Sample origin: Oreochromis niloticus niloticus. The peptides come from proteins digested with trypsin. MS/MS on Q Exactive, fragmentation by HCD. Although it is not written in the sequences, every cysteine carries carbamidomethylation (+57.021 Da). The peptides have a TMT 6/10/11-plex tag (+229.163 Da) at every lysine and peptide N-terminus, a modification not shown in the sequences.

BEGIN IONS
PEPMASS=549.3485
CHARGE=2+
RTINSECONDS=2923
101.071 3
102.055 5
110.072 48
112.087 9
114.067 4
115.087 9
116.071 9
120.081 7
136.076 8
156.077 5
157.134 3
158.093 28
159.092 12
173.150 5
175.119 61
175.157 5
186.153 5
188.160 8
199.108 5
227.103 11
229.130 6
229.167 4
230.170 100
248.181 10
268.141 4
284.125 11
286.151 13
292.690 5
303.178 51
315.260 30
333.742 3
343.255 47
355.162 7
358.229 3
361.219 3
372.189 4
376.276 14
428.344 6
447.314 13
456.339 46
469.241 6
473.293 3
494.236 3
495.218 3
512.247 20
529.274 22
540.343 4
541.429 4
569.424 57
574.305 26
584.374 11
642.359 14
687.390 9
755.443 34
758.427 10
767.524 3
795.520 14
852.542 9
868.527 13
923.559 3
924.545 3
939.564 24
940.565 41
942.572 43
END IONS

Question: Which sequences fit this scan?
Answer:
#1 IILPEGAR (99%)

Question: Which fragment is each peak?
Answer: 175.119 y1, 303.178 y3, 529.274 y5, 642.359 y6, 755.443 y7, 343.255 b1, 456.339 b2, 569.424 b3, 795.520 b5, 852.542 b6, 158.093 y1-NH3, 229.130 y2-NH3, 286.151 y3-NH3, 512.247 y5-NH3, 315.260 a1, 428.344 a2, 541.429 a3, 767.524 a5, 540.343 prec-H2O^2, 199.108 internal PE-CO, 227.103 internal PE, 284.125 internal PEG, 355.162 internal PEGA, 102.055 imm. E, 112.087 imm. R-NH3, 230.170 whole tag